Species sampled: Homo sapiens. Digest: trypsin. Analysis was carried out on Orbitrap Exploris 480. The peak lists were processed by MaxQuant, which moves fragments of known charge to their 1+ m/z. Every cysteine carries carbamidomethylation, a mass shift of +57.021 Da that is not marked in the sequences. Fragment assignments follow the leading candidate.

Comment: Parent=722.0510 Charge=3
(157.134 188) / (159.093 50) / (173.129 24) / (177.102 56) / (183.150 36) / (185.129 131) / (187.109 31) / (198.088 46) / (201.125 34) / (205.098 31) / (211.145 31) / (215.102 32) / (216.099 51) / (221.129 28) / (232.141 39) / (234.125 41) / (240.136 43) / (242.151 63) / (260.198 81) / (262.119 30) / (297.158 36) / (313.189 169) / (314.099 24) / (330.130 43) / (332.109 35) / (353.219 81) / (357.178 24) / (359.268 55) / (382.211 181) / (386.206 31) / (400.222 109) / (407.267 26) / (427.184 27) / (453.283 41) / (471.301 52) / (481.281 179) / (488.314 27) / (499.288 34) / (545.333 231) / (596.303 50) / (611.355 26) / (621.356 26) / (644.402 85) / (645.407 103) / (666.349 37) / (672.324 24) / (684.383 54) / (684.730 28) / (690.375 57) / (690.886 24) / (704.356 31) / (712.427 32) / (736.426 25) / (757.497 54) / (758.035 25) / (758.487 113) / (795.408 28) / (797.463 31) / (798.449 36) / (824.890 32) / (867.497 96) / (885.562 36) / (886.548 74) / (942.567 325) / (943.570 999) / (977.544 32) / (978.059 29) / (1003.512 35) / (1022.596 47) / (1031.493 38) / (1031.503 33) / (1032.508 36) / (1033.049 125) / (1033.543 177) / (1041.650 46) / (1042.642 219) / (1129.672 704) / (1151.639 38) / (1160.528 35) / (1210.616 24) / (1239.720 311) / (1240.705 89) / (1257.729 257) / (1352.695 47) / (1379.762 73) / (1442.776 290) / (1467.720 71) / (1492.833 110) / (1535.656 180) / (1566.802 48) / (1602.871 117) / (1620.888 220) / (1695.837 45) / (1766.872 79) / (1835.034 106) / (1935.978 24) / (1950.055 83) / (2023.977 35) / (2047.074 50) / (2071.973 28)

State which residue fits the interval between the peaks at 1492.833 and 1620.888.
The interval measures 128.055 and matches glutamine (Q), residue mass 128.059.

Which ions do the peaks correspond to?
y2+	260.198
y3+	407.267
y6+	736.426
y9+	1022.596
y10+	1151.639
y12+	1379.762
y12++	690.375
y13+	1492.833
y14+	1620.888
y15++	867.497
y16+	1835.034
y17+	1950.055
y18++	1033.049
b2+	215.102
b3+	330.130
b6+	672.324
y14-H2O+	1602.871
y18-H2O+	2047.074
a2+	187.109
y18++ isotope	1033.543

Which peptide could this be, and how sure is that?
VN[+0.9840]DTIQIDLETGKITDFIK (0.99)

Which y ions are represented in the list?
y2, y3, y6, y9, y10, y12, y13, y14, y15, y16, y17 and y18.

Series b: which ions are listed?
b2, b3 and b6.

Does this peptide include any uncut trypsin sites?
The chain stayed uncut after K13, which makes 1.